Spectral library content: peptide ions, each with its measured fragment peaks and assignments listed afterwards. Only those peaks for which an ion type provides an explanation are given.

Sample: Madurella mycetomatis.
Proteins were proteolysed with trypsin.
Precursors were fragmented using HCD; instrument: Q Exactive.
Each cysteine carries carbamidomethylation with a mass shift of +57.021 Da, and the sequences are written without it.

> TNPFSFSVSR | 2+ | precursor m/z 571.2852
158.0928 | 7 = y1-NH3
159.1129 | 3 = internal SV-CO
175.1191 | 20 = y1
187.1074 | 4 = internal SV
188.1028 | 5 = a2
198.0874 | 2 = b2-H2O
199.0718 | 9 = b2-NH3
207.1130 | 7 = internal FS-CO
212.1030 | 2 = internal NP
216.0979 | 23 = b2
235.1074 | 10 = internal FS
245.1268 | 25 = y2-NH3
262.1506 | 6 = y2
296.1240 | 4 = b3-NH3
304.1289 | 8 = internal SFS-H2O
313.1509 | 2 = b3
314.1479 | 7 = internal PFS-H2O
322.1397 | 6 = internal SFS
332.1606 | 11 = internal PFS
344.1928 | 4 = y3-NH3
361.2193 | 6 = y3
430.2405 | 2 = y4-H2O
431.2236 | 3 = y4-NH3
448.2521 | 16 = y4
454.7354 | 3 = y8-H2O^2
463.7391 | 3 = y8^2
578.2935 | 3 = y5-NH3
595.3190 | 22 = y5
664.3401 | 6 = y6-H2O
682.3511 | 100 = y6
811.4019 | 10 = y7-H2O
829.4188 | 63 = y7
926.4722 | 77 = y8
Probability correct: 0.99

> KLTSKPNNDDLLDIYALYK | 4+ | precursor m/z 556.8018
147.1130 | 60 = y1
225.1580 | 11 = b2-NH3
242.1847 | 24 = b2
292.1655 | 17 = y2-H2O
310.1762 | 100 = y2
423.2615 | 37 = y3
491.2557 | 13 = b9-NH3^2
494.2977 | 47 = y4
499.7674 | 13 = b9^2
548.7657 | 18 = b10-NH3^2
657.3610 | 74 = y5
770.4387 | 15 = y6
885.4761 | 28 = y7
1113.5513 | 19 = b10
Probability correct: 0.99